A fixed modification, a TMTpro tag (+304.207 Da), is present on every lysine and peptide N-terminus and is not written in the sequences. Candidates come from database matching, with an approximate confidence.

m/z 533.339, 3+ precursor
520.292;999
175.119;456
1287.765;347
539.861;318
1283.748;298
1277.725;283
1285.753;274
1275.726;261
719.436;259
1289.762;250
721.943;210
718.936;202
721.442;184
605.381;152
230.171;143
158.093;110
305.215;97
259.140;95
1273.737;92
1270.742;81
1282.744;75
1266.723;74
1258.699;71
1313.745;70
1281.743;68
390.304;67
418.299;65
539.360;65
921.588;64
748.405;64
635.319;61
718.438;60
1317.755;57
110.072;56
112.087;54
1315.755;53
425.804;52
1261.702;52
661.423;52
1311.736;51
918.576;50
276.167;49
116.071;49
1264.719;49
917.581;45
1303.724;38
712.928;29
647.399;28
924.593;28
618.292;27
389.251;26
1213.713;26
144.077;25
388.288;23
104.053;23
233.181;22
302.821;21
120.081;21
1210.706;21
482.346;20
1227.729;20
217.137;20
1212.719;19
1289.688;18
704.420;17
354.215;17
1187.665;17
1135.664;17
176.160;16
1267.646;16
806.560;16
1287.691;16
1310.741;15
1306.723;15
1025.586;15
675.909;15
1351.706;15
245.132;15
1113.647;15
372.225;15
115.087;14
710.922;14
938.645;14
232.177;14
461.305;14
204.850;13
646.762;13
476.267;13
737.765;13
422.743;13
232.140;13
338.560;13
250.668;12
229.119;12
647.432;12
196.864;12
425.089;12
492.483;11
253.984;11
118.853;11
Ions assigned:
y(1) +R 175.119
y(2) +T 276.167
y(3) +L 389.251
y(4) +M 520.292
y(5) +D 635.319
y(6) +L 748.405
b(1) +L 418.299
b(2)(2+) +K 425.804
b(3)(2+) +L 482.346
b(4)(2+) +D 539.861
b(5)(2+) +M 605.381
y(1)-NH3 158.093
y(2)-NH3 259.140
y(3)-NH3 372.225
y(5)-NH3 618.292
a(1) 390.304
internal KLD 661.423
Imm-M 104.053
Imm-R-NH3 112.087
cleaved tag 305.215
Top hit: LKLDMLTR
Posterior probability: 0.99
Formula: C59[13C]14H130N14[15N]4O18S
Monoisotopic mass: 1596.9882 Da
Share of listed intensity explained: 37%
Protein match: RAD50-interacting protein 1 (Rint1, Q8BZ36)
Protein's organism: Mus musculus
Neutral mass: 1596.995 Da
Residues the ladder does not order: none

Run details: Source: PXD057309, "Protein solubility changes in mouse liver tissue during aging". The sample material stems from Mus musculus. The sample: run type: fraction series; material: liver; fraction: 15. Protein digestion was performed with trypsin. Measured on Orbitrap Exploris 480 (HCD).